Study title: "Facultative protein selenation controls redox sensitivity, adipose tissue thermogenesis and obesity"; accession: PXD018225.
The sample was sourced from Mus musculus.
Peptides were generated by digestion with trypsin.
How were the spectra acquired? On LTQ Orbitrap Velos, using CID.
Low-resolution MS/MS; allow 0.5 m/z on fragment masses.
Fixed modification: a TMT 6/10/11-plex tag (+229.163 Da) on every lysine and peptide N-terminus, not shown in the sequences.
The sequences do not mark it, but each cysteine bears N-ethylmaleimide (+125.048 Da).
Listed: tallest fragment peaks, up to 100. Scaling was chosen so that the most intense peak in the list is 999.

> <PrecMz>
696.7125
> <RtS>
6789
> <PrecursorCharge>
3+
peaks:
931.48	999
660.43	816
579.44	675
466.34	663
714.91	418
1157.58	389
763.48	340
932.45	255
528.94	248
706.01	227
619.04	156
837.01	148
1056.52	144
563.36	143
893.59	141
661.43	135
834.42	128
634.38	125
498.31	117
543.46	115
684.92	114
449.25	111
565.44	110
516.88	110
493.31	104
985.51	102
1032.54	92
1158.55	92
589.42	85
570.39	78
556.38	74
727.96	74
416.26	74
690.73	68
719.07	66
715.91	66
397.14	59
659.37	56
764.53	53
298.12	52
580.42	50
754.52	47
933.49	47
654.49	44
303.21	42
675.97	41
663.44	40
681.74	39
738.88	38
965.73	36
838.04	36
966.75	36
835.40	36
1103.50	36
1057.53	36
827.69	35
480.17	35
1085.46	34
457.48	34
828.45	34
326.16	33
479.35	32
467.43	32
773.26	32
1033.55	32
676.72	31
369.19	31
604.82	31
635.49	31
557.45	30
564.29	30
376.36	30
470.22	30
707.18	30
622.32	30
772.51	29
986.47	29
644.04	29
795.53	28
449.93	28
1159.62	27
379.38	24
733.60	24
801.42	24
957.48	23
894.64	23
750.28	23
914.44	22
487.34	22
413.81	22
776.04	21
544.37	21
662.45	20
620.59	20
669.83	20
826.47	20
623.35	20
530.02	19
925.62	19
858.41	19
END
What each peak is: 303.21: y2; 416.26: y3; 466.34: y8^2; 493.31: b6^2; 516.88: y9^2; 528.94: b7^2; 543.46: y10-H2O^2; 563.36: y4; 564.29: y4 13C; 579.44: b8^2; 589.42: b3; 619.04: b9-H2O^2; 634.38: y5; 635.49: y5 13C; 660.43: b4; 661.43: b4 13C; 706.01: y12-H2O^2; 714.91: y12^2; 763.48: y6 or b12^2; 834.42: y7; 835.40: y7 13C; 837.01: b13^2; 893.59: b14^2; 931.48: y8; 932.45: y8 13C; 985.51: b6; 986.47: b6 13C; 1032.54: y9; 1033.55: y9 13C; 1056.52: b7; 1057.53: b7 13C; 1103.50: y10; 1157.58: b8; 1158.55: b8 13C
Best match: FVLAPCATPAEAFIQR
Confidence: firm
Other contenders: n/a
Mods: only the fixed ones
Monoisotopic mass: 2087.1077 Da
Precursor error: +3.8 ppm
Share of listed intensity explained: 73%
Protein: Protein arginine methyltransferase NDUFAF7, mitochondrial (Ndufaf7, Q9CWG8)
Species: Mus musculus